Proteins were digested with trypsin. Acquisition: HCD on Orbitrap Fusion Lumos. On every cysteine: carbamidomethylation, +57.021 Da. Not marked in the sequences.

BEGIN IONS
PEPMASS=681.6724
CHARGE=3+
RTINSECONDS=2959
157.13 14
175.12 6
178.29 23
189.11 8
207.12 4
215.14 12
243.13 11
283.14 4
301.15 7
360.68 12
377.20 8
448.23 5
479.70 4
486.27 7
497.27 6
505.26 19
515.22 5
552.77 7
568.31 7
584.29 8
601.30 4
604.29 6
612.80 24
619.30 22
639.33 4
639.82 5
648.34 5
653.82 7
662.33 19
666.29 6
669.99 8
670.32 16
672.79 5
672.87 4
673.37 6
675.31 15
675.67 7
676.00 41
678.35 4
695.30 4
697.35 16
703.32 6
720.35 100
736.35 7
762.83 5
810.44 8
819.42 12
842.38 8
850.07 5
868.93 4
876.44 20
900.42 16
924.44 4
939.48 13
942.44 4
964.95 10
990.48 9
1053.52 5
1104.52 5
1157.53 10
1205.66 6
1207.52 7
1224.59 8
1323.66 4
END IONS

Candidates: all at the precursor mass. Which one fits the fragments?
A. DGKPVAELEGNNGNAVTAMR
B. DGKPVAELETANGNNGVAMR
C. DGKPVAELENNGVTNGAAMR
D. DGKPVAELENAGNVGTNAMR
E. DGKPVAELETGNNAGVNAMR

Pick C, DGKPVAELENNGVTNGAAMR.

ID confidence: 99%
Peak assignments: 175.12 = y1 | 215.14 = int(EL-CO) | 243.13 = int(EL) | 283.14 = b3-H2O | 301.15 = b3 | 360.68 = y7 2+ | 377.20 = y3 | 448.23 = y4 | 497.27 = b5 | 505.26 = y5 | 552.77 = y11 2+ | 568.31 = b6 | 584.29 = b11 2+ | 604.29 = b12-NH3 2+ | 612.80 = b12 2+ | 619.30 = y6 | 639.33 = int(PVAELE) | 653.82 = b13-NH3 2+ | 662.33 = b13 2+ | 675.67 = prec-H2O 3+ | 676.00 = prec-NH3 3+ | 697.35 = b7 | 703.32 = y7-NH3 | 720.35 = y7 | 810.44 = b8 | 819.42 = y8 | 876.44 = y9 | 939.48 = b9 | 990.48 = y10 | 1053.52 = b10 | 1104.52 = y11 | 1224.59 = b12 | 1323.66 = b13